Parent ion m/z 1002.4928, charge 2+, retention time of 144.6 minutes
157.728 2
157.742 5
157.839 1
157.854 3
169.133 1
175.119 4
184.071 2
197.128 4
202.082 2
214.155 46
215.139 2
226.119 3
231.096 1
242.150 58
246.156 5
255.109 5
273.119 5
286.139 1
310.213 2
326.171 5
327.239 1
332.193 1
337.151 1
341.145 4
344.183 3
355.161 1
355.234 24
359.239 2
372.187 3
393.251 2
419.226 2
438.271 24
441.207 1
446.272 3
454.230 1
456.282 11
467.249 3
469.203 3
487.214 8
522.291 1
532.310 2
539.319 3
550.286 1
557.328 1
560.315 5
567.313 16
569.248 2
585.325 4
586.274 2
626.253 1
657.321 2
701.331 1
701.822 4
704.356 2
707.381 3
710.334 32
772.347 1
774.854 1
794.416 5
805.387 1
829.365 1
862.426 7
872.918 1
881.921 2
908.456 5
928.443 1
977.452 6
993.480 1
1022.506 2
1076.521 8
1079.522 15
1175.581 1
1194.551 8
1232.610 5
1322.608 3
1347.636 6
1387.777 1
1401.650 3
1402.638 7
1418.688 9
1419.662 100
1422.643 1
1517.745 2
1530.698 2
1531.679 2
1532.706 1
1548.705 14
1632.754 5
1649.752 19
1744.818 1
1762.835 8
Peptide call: [+57.0215]-ALLTEPQDGNNSFNSLAR (0.70)
Measured neutral mass: 2002.971 Da
Fragment matches: {"175.119": "y1", "246.156": "y2", "359.239": "y3", "446.272": "y4", "560.315": "y5", "707.381": "y6", "794.416": "y7", "908.456": "y8", "1022.506": "y9", "1079.522": "y10", "1194.551": "y11", "1322.608": "y12", "1419.662": "y13", "710.334": "y13(2+)", "1548.705": "y14", "774.854": "y14(2+)", "1649.752": "y15", "1762.835": "y16", "881.921": "y16(2+)", "242.150": "b2", "355.234": "b3", "456.282": "b4", "585.325": "b5", "1401.650": "y13-H2O", "1402.638": "y13-NH3", "701.331": "y13-H2O(2+)", "701.822": "y13-NH3(2+)", "1530.698": "y14-H2O", "1531.679": "y14-NH3", "1744.818": "y16-H2O", "872.918": "y16-H2O(2+)", "438.271": "b4-H2O", "567.313": "b5-H2O", "214.155": "a2", "327.239": "a3", "557.328": "a5", "993.480": "precursor-H2O(2+)", "184.071": "internal NS-H2O", "197.128": "internal LT-H2O", "202.082": "internal NS", "215.139": "internal LT", "226.119": "internal PQ", "231.096": "internal TE", "326.171": "internal LTE-H2O", "337.151": "internal EPQ-H2O", "341.145": "internal PQD", "344.183": "internal LTE", "355.161": "internal EPQ", "626.253": "internal PQDGNN"}

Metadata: Sample conditions: organism: Synechococcus; treatment: cyanophage infection. Enzyme used for proteolysis: trypsin. The peptide ions were fragmented by HCD; the mass spectrometer was Q Exactive.